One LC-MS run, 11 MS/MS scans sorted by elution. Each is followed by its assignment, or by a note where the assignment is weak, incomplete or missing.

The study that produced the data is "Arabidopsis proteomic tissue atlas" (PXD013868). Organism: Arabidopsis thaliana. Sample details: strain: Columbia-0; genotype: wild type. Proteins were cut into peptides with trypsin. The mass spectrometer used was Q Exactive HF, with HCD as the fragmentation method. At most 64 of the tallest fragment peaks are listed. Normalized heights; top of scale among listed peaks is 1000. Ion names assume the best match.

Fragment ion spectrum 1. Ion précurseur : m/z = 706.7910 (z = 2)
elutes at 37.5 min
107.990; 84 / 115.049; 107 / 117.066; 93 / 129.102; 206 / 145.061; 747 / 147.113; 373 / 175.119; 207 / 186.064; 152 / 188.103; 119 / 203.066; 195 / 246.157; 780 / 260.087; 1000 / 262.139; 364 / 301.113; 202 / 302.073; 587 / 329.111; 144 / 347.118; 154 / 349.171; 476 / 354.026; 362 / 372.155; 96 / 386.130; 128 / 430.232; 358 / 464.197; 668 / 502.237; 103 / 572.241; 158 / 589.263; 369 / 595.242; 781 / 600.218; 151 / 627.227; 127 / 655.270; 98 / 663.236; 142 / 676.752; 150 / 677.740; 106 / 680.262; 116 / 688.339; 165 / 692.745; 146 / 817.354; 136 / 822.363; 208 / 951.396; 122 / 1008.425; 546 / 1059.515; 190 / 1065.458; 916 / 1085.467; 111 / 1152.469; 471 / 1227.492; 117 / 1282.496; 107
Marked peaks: 115.049 (int. GG), 117.066 (a2), 129.102 (y1-H2O), 145.061 (b2), 147.113 (y1), 203.066 (int. DS), 260.087 (b3), 262.139 (y2), 301.113 (int. GEN), 329.111 (b4-H2O), 347.118 (b4), 349.171 (y3), 386.130 (b5-H2O), 464.197 (y4), 595.242 (y5), 822.363 (y7), 951.396 (y8), 1008.425 (y9), 1065.458 (y10), 1152.469 (y11)
Suggested sequence: SGDSGGENLMDSDK as its M+1 isotope (confident)

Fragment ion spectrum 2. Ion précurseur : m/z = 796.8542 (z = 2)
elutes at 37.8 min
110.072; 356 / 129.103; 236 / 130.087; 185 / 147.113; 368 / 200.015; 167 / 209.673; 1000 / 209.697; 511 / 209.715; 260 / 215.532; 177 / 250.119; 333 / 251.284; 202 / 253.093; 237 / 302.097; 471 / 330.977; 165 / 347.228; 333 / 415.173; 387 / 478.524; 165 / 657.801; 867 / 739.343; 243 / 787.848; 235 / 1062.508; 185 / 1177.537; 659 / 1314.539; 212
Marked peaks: 110.072 (imm(H)), 129.103 (y1-H2O), 130.087 (y1-NH3), 147.113 (y1), 250.119 (a2), 253.093 (int. HD), 347.228 (y3), 415.173 (b3), 657.801 (y12++), 787.848 (precursor-NH3++), 1062.508 (y10), 1177.537 (y11)
Suggested sequence: NYHDGDDSNNLSIK as its M+1 isotope (probable)

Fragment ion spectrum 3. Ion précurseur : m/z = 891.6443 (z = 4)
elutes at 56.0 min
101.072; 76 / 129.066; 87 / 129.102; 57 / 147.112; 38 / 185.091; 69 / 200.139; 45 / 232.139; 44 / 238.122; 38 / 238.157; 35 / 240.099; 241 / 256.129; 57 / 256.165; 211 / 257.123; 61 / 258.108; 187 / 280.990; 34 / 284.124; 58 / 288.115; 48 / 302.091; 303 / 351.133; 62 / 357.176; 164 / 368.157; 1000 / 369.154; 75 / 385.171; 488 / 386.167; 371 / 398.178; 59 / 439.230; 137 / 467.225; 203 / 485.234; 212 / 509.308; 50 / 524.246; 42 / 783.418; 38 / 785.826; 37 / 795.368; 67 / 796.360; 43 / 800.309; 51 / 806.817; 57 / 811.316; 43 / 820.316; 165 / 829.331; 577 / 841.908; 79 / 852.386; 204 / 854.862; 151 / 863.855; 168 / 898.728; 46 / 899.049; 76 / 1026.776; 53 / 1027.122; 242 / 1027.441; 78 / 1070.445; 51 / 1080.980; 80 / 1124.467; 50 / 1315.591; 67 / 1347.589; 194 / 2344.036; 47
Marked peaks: 101.072 (imm(Q)), 185.091 (int. PS), 232.139 (y2), 240.099 (b2-H2O), 256.129 (int. PSA), 257.123 (int. QQ), 258.108 (b2), 284.124 (int. EPG), 368.157 (b3-H2O), 385.171 (int. PSAE), 386.167 (b3), 398.178 (y7++), 467.225 (b4-H2O), 485.234 (b4), 524.246 (y4), 795.368 (y7), 852.386 (y8), 898.728 (y25+++), 1026.776 (y29+++), 1070.445 (y10), 1080.980 (y20++), 1315.591 (b12), 1347.589 (y25++)
Suggested sequence: EQQVPSAEPGEYSPM[+15.9949]PHHSSLSTSMGPSSYEGR as its M+1 isotope (likely) / EQQVPSAEPGEYSPMPHHSSLSTSM[+15.9949]GPSSYEGR as its M+1 isotope (unlikely)

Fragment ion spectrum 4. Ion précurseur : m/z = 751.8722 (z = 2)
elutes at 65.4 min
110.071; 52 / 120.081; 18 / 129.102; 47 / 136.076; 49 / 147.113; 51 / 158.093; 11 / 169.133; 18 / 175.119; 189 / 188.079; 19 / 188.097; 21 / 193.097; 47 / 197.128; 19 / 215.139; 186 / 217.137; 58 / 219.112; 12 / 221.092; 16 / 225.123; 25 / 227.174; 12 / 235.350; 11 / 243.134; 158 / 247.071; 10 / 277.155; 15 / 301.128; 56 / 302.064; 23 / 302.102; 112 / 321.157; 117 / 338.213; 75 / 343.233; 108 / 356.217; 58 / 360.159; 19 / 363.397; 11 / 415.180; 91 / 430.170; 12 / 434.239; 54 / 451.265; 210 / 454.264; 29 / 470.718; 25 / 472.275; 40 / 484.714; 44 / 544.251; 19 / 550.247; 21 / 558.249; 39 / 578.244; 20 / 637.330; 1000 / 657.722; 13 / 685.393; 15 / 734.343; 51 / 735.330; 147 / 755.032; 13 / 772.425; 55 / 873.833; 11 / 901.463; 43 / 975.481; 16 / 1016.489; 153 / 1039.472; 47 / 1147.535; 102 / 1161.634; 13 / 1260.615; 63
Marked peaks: 129.102 (y1-H2O), 147.113 (y1), 215.139 (a2), 225.123 (b2-H2O), 243.134 (b2), 338.213 (b3-H2O), 343.233 (y3), 356.217 (b3), 360.159 (int. LMD), 454.264 (y4-H2O), 472.275 (y4), 685.393 (y6), 772.425 (y7), 901.463 (y8), 1016.489 (y9), 1147.535 (y10), 1260.615 (y11)
Suggested sequence: EILMDESNVQ[+0.9840]PVK (likely) / EILMDESN[+0.9840]VQPVK (unlikely)

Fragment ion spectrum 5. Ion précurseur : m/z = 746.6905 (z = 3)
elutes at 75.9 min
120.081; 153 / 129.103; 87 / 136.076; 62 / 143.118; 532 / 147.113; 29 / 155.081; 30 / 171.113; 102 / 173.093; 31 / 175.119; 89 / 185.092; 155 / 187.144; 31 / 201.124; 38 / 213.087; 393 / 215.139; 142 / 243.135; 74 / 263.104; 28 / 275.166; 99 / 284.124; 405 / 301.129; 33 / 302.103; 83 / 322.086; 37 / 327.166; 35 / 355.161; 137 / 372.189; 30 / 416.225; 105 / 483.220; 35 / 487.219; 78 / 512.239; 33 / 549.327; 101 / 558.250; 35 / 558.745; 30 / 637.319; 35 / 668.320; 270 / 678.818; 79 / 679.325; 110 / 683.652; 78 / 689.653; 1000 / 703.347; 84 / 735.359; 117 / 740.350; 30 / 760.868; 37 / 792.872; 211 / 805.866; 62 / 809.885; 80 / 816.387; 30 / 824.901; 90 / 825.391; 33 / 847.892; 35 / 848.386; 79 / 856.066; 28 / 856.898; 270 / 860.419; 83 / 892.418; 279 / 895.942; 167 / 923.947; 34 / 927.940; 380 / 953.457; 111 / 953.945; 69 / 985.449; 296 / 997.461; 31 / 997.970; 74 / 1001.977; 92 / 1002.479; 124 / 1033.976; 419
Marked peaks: 120.081 (imm(F)), 143.118 (a2), 171.113 (b2), 175.119 (y1), 185.092 (int. PD-CO), 201.124 (int. LS), 213.087 (int. PD), 275.166 (y4++), 284.124 (int. PDA), 355.161 (int. PDAA), 483.220 (int. PDAAQ), 549.327 (y4), 678.818 (y11++), 679.325 (y11++ isotope), 689.653 (y18+++), 735.359 (y12++), 740.350 (precursor-H2O+++), 760.868 (y13-CH4SO++), 792.872 (y13++), 824.901 (y14-CH4SO++), 847.892 (y14-H2O++), 848.386 (y14-NH3++), 856.898 (y14++), 860.419 (y15-CH4SO++), 892.418 (y15++), 895.942 (y16-CH4SO++), 927.940 (y16++), 953.457 (y17-CH4SO++), 985.449 (y17++), 1001.977 (y18-CH4SO++), 1002.479 (y18-CH4SO++ isotope), 1033.976 (y18++)
Suggested sequence: GIPDAAQDLSTEM[+15.9949]EVDAFRR as its M+1 isotope (confident)

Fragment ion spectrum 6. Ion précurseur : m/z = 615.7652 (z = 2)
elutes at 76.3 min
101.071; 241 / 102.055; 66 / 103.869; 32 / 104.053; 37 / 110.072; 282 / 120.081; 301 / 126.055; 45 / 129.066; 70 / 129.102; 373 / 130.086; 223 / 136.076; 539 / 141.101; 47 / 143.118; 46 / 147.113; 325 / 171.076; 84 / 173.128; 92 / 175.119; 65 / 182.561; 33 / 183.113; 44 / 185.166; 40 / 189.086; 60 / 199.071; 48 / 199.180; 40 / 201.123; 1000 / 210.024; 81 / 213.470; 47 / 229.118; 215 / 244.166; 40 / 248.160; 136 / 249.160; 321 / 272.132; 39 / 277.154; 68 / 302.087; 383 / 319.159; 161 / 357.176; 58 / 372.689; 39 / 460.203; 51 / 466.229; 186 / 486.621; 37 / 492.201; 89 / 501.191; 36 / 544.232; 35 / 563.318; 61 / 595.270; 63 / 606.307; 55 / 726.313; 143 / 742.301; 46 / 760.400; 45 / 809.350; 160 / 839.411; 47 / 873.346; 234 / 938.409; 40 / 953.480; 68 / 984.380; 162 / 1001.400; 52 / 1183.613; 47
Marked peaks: 101.071 (imm(Q)), 102.055 (imm(E)), 104.053 (imm(M)), 120.081 (imm(F)), 129.102 (y1-H2O), 130.086 (y1-NH3), 147.113 (y1), 201.123 (a2), 229.118 (b2), 319.159 (y3), 357.176 (b3), 466.229 (y4), 492.201 (y8-H2O++), 595.270 (y5), 726.313 (y6), 809.350 (y7-CH4SO), 873.346 (y7), 984.380 (y8-NH3), 1001.400 (y8)
Suggested sequence: DLQM[+15.9949]MEFGDK as its M+1 isotope (likely) / DLQMM[+15.9949]EFGDK as its M+1 isotope (unlikely)

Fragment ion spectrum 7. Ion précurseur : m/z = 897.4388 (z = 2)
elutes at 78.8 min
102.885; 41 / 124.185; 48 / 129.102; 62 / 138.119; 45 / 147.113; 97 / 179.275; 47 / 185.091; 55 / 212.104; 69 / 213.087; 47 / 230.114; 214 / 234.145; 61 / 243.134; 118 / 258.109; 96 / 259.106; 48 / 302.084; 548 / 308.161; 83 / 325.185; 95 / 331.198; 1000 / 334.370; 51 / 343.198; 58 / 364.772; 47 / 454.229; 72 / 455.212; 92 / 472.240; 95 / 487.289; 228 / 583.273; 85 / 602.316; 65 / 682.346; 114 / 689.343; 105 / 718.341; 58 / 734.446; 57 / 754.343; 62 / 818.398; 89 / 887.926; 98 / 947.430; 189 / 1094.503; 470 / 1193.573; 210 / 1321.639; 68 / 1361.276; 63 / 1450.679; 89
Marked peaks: 129.102 (y1-H2O), 147.113 (y1), 185.091 (int. PS), 212.104 (b2-H2O), 213.087 (b2-NH3), 230.114 (b2), 234.145 (y2), 243.134 (int. LE), 258.109 (int. EQ), 325.185 (b3-H2O), 331.198 (y3), 343.198 (b3), 454.229 (b4-H2O), 455.212 (b4-NH3), 472.240 (b4), 487.289 (y5), 583.273 (b5-NH3), 602.316 (y6), 682.346 (b6-NH3), 689.343 (y7), 818.398 (y8), 887.926 (precursor-H2O++), 947.430 (y9), 1094.503 (y10), 1193.573 (y11), 1321.639 (y12), 1450.679 (y13)
Suggested sequence: QTLEQVFEESN[+0.9840]GVPSK as its M+1 isotope (probable)

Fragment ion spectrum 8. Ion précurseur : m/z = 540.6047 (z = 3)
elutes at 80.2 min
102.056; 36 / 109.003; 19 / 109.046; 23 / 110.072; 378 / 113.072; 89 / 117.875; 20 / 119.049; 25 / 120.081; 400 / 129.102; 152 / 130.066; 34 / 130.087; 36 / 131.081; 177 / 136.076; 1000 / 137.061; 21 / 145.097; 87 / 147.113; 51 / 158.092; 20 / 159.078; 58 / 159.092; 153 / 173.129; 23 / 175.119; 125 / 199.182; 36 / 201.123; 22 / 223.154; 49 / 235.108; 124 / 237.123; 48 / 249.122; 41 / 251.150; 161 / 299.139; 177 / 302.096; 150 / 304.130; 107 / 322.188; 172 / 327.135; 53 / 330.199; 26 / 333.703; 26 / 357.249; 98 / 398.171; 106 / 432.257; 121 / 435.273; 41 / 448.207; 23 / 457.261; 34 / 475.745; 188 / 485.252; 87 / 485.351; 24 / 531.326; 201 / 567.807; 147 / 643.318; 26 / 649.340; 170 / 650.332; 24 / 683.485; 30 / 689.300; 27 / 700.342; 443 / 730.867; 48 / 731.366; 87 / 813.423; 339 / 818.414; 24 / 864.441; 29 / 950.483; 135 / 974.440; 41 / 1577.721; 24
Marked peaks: 110.072 (imm(H)), 120.081 (imm(F)), 131.081 (a2), 136.076 (imm(Y)), 158.092 (y1-NH3), 159.078 (b2), 175.119 (y1), 223.154 (int. LH-CO), 235.108 (int. YA), 251.150 (int. LH), 299.139 (int. YY-CO), 304.130 (b3-H2O), 322.188 (y2), 327.135 (int. YY), 398.171 (int. YYA), 435.273 (int. ALHL), 475.745 (y8++), 485.252 (y3), 567.807 (y10++), 643.318 (y5), 649.340 (y11++), 700.342 (y6), 730.867 (y12++), 731.366 (y12++ isotope), 813.423 (y7), 950.483 (y8)
Suggested sequence: GTYYALHLGGTYFR as its M+1 isotope (confident)

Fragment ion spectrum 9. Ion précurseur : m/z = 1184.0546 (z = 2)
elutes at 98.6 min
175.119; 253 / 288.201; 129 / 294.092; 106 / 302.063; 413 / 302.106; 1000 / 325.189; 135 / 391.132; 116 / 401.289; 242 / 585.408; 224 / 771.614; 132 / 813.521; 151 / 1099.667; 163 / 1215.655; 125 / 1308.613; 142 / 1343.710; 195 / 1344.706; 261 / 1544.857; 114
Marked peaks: 175.119 (y1), 288.201 (y2), 391.132 (b3), 401.289 (y3), 585.408 (y5), 813.521 (y7), 1099.667 (y10), 1343.710 (y12), 1344.706 (y12 isotope)
Suggested sequence: C[+57.0215]TEC[+57.0215]GSQSIEDSQADIAILLR as its M+1 isotope (probable)

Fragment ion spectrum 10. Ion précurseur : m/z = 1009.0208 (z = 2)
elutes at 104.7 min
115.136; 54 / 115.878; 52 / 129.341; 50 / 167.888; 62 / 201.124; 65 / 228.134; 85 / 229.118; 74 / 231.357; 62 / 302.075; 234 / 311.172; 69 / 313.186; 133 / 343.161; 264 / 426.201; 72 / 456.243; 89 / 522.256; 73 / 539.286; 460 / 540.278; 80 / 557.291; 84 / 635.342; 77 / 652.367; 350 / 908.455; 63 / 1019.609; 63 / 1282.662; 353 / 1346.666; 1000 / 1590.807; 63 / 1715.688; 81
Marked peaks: 201.124 (a2), 228.134 (int. LN), 229.118 (b2), 343.161 (b3), 456.243 (b4), 539.286 (b5-H2O), 557.291 (b5), 652.367 (b6-H2O), 1282.662 (y12-CH4SO), 1346.666 (y12)
Suggested sequence: DLNLTIPLGSEVVDDM[+15.9949]IR as its M+1 isotope (probable)

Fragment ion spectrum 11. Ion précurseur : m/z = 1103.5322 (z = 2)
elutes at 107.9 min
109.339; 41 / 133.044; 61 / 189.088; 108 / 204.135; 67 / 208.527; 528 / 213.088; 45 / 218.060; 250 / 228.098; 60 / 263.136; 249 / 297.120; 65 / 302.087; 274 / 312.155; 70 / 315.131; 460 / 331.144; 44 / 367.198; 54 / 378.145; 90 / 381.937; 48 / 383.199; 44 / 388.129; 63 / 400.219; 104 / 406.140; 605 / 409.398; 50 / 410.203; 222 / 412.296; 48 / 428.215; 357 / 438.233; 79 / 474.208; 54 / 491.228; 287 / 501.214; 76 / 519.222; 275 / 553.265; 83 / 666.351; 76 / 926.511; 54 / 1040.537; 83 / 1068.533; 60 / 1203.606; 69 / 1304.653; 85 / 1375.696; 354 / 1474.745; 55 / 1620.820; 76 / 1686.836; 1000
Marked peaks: 133.044 (imm(C(cam))), 189.088 (b2), 204.135 (y2), 213.088 (int. PD), 218.060 (int. GC[+57.0215]), 228.098 (b3-H2O), 312.155 (int. PDV), 331.144 (int. GC[+57.0215]I), 367.198 (y3), 378.145 (a4), 388.129 (b4-H2O), 406.140 (b4), 438.233 (y4), 491.228 (a5), 501.214 (b5-H2O), 519.222 (b5), 553.265 (y5), 666.351 (y6), 926.511 (y8), 1040.537 (y9), 1203.606 (y10), 1304.653 (y11), 1375.696 (y12), 1474.745 (y13), 1686.836 (y15)
Suggested sequence: STGC[+57.0215]IPDVATYNFLLDAYGK as its M+1 isotope (confident)